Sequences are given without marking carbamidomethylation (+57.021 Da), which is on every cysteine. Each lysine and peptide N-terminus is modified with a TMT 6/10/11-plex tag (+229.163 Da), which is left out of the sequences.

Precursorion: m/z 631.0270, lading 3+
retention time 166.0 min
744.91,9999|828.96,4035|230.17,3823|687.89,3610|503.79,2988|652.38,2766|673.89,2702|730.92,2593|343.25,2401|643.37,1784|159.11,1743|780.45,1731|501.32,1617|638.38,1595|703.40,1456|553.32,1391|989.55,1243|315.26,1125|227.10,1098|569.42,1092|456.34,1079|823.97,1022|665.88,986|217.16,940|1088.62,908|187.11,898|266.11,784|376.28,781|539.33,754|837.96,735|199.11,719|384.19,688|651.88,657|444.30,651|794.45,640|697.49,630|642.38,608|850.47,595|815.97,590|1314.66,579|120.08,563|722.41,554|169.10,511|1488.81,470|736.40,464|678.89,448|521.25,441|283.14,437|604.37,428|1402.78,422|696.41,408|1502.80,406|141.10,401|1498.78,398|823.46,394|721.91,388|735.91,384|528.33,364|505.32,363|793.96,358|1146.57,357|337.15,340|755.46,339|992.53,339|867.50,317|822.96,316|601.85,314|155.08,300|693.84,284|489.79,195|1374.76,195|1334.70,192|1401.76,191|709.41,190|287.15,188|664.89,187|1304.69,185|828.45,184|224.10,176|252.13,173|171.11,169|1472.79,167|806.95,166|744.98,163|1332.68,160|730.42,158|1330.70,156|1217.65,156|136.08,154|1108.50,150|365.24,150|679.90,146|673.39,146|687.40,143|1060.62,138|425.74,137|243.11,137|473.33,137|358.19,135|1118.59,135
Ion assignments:
| m/z | ion |
|---|---|
| 744.91 | b12++ |
| 828.96 | b14-H2O++ |
| 230.17 | whole tag |
| 687.89 | b11++ |
| 503.79 | b7++ |
| 652.38 | b10++ |
| 343.25 | b1 |
| 643.37 | b10-H2O++ |
| 159.11 | internal VS-CO |
| 501.32 | b3 |
| 703.40 | b5 |
| 553.32 | b8++ |
| 989.55 | b7-NH3 |
| 315.26 | a1 |
| 217.16 | y2 |
| 1088.62 | b8-NH3 |
| 187.11 | internal VS |
| 837.96 | b14++ |
| 199.11 | internal PT |
| 384.19 | internal PTAN |
| 444.30 | b2 |
| 794.45 | b13++ |
| 850.47 | b6 |
| 120.08 | imm F |
| 169.10 | internal VS-H2O |
| 1488.81 | b12 |
| 736.40 | b12-NH3++ |
| 678.89 | b11-H2O++ |
| 735.91 | b12-H2O++ |
| 867.50 | y9-H2O |
| 601.85 | b9++ |
| 171.11 | internal PT-CO |
| 473.33 | a3 |
Shortlist:
#1 LTGMAFRVPTANVSVV	99%
Mods: only the fixed ones | Elemental formula: C82[13C]4H144N21[15N]O23S | Calculated mass: 1890.0600 Da | Matched intensity: 61% | Cleavages seen: 13 of 15 | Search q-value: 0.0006 | Source protein: Glyceraldehyde-3-phosphate dehydrogenase (GAPDH, P04406) | Residues: 228-243 | Protein's organism: Homo sapiens | Measured neutral mass: 1890.059 Da | Order not shown by the fragments: M4-A5

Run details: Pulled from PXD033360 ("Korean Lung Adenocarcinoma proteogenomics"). Sample source (organism): Homo sapiens. For digestion, trypsin was used. Instrument: Q Exactive (fragmentation by HCD).